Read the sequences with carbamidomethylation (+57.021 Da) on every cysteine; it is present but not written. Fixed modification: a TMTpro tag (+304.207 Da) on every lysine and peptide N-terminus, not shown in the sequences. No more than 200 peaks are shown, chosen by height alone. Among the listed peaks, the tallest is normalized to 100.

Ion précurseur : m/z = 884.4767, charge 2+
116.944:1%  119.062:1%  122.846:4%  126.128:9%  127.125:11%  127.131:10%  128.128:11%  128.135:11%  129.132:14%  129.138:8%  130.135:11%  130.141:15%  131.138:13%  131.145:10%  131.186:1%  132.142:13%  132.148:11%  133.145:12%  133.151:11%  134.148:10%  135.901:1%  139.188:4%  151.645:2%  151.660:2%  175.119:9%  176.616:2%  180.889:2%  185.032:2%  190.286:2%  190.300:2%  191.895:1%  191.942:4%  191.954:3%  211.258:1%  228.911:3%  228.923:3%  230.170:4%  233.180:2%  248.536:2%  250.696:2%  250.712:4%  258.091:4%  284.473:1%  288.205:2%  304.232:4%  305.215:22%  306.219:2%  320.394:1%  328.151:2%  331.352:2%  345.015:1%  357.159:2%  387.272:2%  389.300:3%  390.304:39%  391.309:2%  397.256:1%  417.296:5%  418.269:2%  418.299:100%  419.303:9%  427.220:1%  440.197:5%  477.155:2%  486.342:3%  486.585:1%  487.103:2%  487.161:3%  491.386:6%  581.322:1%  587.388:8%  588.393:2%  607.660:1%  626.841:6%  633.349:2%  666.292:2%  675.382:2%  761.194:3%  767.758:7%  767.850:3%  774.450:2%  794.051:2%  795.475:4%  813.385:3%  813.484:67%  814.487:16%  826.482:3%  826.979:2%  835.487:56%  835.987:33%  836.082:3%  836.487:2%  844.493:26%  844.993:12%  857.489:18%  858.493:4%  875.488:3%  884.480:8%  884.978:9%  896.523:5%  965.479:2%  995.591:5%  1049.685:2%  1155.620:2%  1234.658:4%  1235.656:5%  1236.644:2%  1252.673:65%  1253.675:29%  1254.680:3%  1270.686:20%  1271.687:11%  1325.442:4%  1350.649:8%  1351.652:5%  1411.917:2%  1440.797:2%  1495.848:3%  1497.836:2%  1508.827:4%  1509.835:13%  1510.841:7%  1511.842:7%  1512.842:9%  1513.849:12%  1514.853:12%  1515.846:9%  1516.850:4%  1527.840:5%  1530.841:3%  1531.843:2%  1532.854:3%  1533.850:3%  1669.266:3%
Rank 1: IPCVT(+79.97)PETVVIR (confidence 0.99)
Modifications: phosphorylation on T5
Cleavages seen: 9 of 11
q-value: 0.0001
Source protein: Ankyrin-1 (Ank1, Q02357)
Measured neutral mass: 1766.939 Da
Marked peaks: reporter ion 126.128; reporter ion 127.125; reporter ion 127.131; reporter ion 128.128; reporter ion 128.135; reporter ion 129.132; reporter ion 129.138; reporter ion 130.135; reporter ion 130.141; reporter ion 131.138; reporter ion 131.145; reporter ion 132.142; reporter ion 132.148; reporter ion 133.145; reporter ion 133.151; reporter ion 134.148; y1 175.119; internal PC 258.091; y2 288.205; cleaved tag 305.215; cleaved tag isotope 306.219; internal PET 328.151; internal PCV 357.159; y3 387.272; a1 390.304; a1 isotope 391.309; b1 418.299; b1 isotope 419.303; internal PETV 427.220; y4 486.342; y5 587.388; y5 isotope 588.393; y11-98^2+ 626.841; b3 675.382; b4 774.450; y7-18 795.475; y7 813.484; y7 isotope 814.487; p-98^2+ 835.487; p-98^2+ isotope 835.987; p-98^2+ 2nd isotope 836.487; b5-98 857.489; b5-98 isotope 858.493; p^2+ 884.480; p^2+ isotope 884.978; y8-98 896.523; y9-98 995.591; y10-98 1155.620; y11-98 1252.673; y11-98 isotope 1253.675; y11-98 2nd isotope 1254.680; y11 1350.649; y11 isotope 1351.652; b11-98 1495.848

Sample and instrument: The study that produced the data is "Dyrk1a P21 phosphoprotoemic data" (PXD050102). The specimen is from Mus musculus. Sample details: material: whole brain; time: postnatal day 21; extract: phosphopeptide immunoaffinity enrichment. Proteins were subjected to digestion with trypsin. MS/MS on Orbitrap Fusion, fragmentation by HCD.